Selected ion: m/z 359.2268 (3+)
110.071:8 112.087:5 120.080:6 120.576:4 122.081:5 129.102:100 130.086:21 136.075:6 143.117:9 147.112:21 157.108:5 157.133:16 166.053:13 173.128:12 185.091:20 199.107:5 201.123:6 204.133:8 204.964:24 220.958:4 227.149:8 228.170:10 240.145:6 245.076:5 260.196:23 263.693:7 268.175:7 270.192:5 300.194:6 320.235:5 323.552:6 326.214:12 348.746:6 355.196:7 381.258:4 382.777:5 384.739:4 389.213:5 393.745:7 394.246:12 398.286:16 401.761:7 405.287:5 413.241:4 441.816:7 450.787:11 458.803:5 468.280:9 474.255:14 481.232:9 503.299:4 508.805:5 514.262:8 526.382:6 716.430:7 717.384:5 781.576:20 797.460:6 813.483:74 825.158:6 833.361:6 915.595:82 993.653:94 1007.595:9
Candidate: RIKKLGLTM[+15.9949]
Posterior probability: 90%
Elemental formula: C47H90N14O12S | Monoisotopic mass: 1074.6583 Da | Mass error: +0.2 ppm | Intensity explained: 9% | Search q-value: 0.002 | Order not fixed by the main ion series: R1-I2
Fragment ions: 112.087 -> imm(R-17), 166.053 -> y1, 263.693 -> b4(2+), 270.192 -> b2, 320.235 -> b5(2+), 348.746 -> b6(2+), 381.258 -> b3-17, 398.286 -> b3, 405.287 -> b7(2+), 526.382 -> b4

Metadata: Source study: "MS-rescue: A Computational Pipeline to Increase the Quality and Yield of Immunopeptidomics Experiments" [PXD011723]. Sampled organism(s): Homo sapiens. Detergent lysis, W6/32 anti-HLA class I immunoprecipitation, acid elution, reversed-phase prefractionation pooled into two fractions (odd/even), nano-UPLC-MS/MS on Orbitrap Fusion Lumos, unspecific cleavage, label-free. Sample conditions: strain: Jurkat; material: cells; health: T-cell acute lymphoblastic leukemia; treatment: lysis with Triton X-100; dose: 0.113% (w/v); detergent concentration: high relative to critical micelle concentration; extract: HLA class I immunoprecipitation (W6/32); fraction: pooled even fractions. The samples were not digested with a protease. These spectra were measured on Orbitrap Fusion Lumos.